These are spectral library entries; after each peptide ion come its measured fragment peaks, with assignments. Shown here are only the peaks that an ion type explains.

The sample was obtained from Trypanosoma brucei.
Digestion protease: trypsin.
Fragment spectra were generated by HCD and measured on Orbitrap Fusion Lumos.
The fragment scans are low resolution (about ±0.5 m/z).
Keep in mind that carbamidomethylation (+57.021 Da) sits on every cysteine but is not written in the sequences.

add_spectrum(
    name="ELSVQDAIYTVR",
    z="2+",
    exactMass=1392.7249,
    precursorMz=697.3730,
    m_z=np.array([136.1, 175.2, 215.2, 225.2, 243.2, 274.2, 312.2, 330.2, 375.3, 411.3, 538.4, 651.4, 722.5, 723.5, 837.5, 965.6, 966.6, 1064.6, 1151.7, 1152.7]),
    relInt=np.array([290, 559, 850, 245, 331, 225, 428, 219, 333, 296, 449, 377, 735, 220, 704, 999, 373, 270, 598, 295]),
    label=["imm. Y", "y1", "a2", "b2-H2O", "b2", "y2", "b3-H2O", "b3", "y3", "b4-H2O", "y4", "y5", "y6", "y6 isotope", "y7", "y8", "y8 isotope", "y9", "y10", "y10 isotope"]
)
Match confidence: 99%

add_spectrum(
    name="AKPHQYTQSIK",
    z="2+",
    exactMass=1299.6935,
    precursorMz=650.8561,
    m_z=np.array([129.1, 147.1, 183.1, 200.2, 260.1, 347.2, 363.2, 434.3, 502.8, 542.6, 551.5, 576.3, 577.4, 739.5, 740.5, 849.5, 850.5, 851.5, 867.5, 868.5, 937.6, 954.6, 1004.6, 1005.6, 1101.7, 1102.6]),
    relInt=np.array([999, 175, 41, 61, 55, 94, 121, 55, 406, 111, 514, 119, 41, 181, 43, 55, 121, 80, 289, 167, 59, 40, 130, 44, 220, 120]),
    label=["y1-H2O", "y1", "b2-NH3", "b2", "y2", "y3", "b6^2", "b4", "y8^2", "y9-H2O^2", "y9^2", "y5", "y5 isotope", "y6", "y6 isotope", "y7-H2O", "y7-NH3", "y7-NH3 isotope", "y7", "y7 isotope", "b8-NH3", "b8", "y8", "y8 isotope", "y9", "y9 isotope"]
)
Match confidence: 99%

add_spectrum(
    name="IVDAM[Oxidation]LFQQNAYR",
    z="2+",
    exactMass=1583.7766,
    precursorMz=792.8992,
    m_z=np.array([136.2, 157.2, 175.2, 185.3, 213.3, 300.2, 321.2, 328.3, 338.2, 371.3, 399.3, 409.3, 518.4, 523.3, 524.3, 546.3, 633.4, 634.4, 651.4, 652.4, 659.4, 762.5, 779.5, 780.5, 909.6, 926.6, 927.5, 1022.6, 1039.7, 1040.7, 1186.7, 1187.6, 1257.7, 1372.7, 1373.7]),
    relInt=np.array([111, 75, 297, 901, 360, 72, 53, 349, 155, 75, 155, 142, 85, 229, 62, 142, 106, 116, 349, 91, 71, 148, 626, 177, 100, 999, 367, 83, 699, 328, 144, 67, 80, 284, 149]),
    label=["imm. Y", "y1-H2O", "y1", "a2", "b2", "a3", "y2-NH3", "b3", "y2", "a4", "b4", "y3", "a5", "y4", "y4 isotope", "b5", "y5-H2O", "y5-NH3", "y5", "y5 isotope", "b6", "y6-NH3", "y6", "y6 isotope", "y7-NH3", "y7", "y7 isotope", "y8-NH3", "y8", "y8 isotope", "y9", "y9 isotope", "y10", "y11", "y11 isotope"]
)
Match confidence: 99%